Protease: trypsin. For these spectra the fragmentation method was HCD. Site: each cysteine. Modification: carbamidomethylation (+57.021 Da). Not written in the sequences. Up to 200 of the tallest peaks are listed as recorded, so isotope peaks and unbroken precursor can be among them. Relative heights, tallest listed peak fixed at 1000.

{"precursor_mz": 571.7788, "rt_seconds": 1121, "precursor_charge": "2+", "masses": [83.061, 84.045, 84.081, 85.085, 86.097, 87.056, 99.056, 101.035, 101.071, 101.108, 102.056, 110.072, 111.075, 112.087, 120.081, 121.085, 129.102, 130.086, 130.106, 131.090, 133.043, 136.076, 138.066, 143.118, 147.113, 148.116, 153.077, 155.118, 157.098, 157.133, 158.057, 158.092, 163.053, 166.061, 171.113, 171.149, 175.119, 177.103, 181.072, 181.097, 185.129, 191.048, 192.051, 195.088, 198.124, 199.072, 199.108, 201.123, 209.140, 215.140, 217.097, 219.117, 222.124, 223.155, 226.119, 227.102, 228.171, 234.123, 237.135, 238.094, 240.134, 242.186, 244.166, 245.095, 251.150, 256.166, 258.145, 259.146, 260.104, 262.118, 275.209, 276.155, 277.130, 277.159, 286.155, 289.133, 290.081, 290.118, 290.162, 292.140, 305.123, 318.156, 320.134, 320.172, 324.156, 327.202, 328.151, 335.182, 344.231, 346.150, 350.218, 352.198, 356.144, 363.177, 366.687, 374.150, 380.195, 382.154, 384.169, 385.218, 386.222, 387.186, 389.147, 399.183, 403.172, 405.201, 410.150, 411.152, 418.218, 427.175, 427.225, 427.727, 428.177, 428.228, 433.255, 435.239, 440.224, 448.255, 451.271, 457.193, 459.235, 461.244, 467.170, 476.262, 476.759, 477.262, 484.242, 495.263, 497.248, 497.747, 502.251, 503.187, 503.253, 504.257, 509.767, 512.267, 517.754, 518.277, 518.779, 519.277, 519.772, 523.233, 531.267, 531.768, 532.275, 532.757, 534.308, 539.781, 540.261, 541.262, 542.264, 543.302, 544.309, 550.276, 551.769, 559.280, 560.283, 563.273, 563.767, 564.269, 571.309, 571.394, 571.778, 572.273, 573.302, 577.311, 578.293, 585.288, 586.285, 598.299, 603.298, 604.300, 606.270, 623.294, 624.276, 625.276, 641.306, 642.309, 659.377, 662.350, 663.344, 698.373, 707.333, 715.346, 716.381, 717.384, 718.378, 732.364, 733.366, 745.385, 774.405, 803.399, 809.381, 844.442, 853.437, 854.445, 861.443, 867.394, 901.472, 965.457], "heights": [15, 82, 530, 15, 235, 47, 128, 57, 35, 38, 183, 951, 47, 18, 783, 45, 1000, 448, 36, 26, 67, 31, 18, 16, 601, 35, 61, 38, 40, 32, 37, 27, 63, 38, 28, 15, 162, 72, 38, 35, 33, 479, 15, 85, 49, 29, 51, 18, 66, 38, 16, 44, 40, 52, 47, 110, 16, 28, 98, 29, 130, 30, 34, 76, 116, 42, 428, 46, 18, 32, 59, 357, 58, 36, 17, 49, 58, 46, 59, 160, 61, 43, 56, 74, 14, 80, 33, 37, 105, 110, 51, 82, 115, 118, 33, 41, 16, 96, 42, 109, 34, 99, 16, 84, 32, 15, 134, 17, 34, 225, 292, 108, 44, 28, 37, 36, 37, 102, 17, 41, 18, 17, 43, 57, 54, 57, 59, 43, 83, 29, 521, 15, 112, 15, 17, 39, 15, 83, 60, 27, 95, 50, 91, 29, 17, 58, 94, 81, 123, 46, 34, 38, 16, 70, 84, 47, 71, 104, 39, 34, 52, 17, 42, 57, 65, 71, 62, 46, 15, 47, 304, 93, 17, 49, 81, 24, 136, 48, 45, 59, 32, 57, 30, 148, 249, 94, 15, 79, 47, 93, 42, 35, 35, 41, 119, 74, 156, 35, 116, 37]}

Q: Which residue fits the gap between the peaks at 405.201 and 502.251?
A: Gap of 97.050 observed, consistent with residue mass 97.053 for proline (P).

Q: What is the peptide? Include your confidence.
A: (carb)-M(ox)VHLTPEEK, 99%

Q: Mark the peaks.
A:
y1-H2O 129.102
immonium H 110.072
y1 147.113
immonium K-NH3 84.081
y4 502.251
b1 191.048
y1-NH3 130.086
y2-H2O 258.145
y2 276.155
y5 603.298
y7(2+) 427.225
y6 716.381
immonium L/I 86.097
b3 427.175
immonium E 102.056
b5 641.306
b4 540.261
y7 853.437
b3-CH4SO 363.177
int HL 251.150
int PEE 356.144
y4 M+1 503.253
int PE 227.102
y7(2+) M+1 427.727
prec-NH3(2+) 563.273
y3-H2O 387.186
int VH 237.135
y6 M+1 717.384
y5 M+1 604.300
a3 399.183
int HLT 352.198
immonium E-H2O 84.045
prec-CH4SO(2+) 539.781
y7 M+1 854.445
b5-CH4SO 577.311
int VH-CO 209.140
a1 163.053
y4-H2O 484.242
b4-CH4SO 476.262
y6-H2O 698.373
int HL-CO 223.155
int TP 199.108
int VHL 350.218
b5-H2O 623.294
b5 M+1 642.309
immonium H M+1 111.075
b2-CH4SO 226.119
y5-H2O 585.288
b4 M+1 541.262
b2 290.118
y2-H2O M+1 259.146
b3 M+1 428.177
prec(2+) 571.778
int TPEE 457.193
a4 512.267
immonium K 101.108
int LT 215.140
y1-H2O M+1 130.106
y2 M+1 277.159
b7 867.394
y1 M+1 148.116
int TP-H2O 181.097
b7-CH4SO 803.399
y7-H2O(2+) 418.218
b4 M+2 542.264
int TPE 328.151
a2 262.118
int TP-CO 171.113
y7(2+) M+2 428.228
y1-NH3 M+1 131.090
y4 M+2 504.257
b1 M+1 192.051
y3 405.201
immonium K-NH3 M+1 85.085

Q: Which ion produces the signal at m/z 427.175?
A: m/z 427.175, ion b3, the first 3 residues (MVH), charge 1+.

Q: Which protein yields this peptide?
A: Hemoglobin subunit delta (HBD, P02042), residues 1 to 9; the same sequence is also encoded elsewhere (other genes: 1).

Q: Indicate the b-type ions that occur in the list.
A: b1, b2, b3, b4, b5 and b7.

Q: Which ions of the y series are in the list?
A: y1, y2, y3, y4, y5, y6 and y7.